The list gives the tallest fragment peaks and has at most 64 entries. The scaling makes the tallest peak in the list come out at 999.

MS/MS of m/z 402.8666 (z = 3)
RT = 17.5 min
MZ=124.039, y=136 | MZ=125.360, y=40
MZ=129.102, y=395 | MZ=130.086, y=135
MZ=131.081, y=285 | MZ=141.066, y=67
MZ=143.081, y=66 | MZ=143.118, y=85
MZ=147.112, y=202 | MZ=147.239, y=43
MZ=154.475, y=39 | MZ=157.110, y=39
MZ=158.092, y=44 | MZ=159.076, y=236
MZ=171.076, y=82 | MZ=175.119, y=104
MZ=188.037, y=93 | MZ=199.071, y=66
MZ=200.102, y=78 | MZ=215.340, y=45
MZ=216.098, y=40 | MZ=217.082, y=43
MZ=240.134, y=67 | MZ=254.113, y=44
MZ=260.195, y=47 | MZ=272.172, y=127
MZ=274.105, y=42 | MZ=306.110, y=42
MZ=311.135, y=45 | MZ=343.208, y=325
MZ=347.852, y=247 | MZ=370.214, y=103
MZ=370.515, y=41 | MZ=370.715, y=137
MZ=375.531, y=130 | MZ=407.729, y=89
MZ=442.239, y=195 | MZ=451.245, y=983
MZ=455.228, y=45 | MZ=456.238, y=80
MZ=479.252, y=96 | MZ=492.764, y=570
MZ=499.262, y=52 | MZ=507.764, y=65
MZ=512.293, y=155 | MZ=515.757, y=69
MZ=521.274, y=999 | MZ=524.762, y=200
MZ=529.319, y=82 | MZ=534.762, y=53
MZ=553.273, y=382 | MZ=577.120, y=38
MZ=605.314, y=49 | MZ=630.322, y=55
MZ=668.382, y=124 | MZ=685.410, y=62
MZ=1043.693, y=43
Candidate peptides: {"TGM[+15.9949]SEGVTRPR": "99%"}
Formula: C47H83N17O18S
Assigned peaks:
y10-CH4SO++	521.274
y8++	451.245
y9-CH4SO++	492.764
y10++	553.273
y6++	343.208
a2+	131.081
b2+	159.076
y9++	524.762
y8-H2O++	442.239
y4-NH3+	512.293
y2+	272.172
y6-NH3+	668.382
y1+	175.119
y7++	407.729
y4+	529.319
y9-H2O++	515.757
b2-H2O+	141.066
int. SE-H2O	199.071
y6+	685.410
y1-NH3+	158.092
int. SE	217.082
b3+	306.110
int. SEG	274.105

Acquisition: The sample comes from Marchantia polymorpha. Proteins were cut into peptides with trypsin. MS instrument: Orbitrap Exploris 480 | fragmentation: HCD.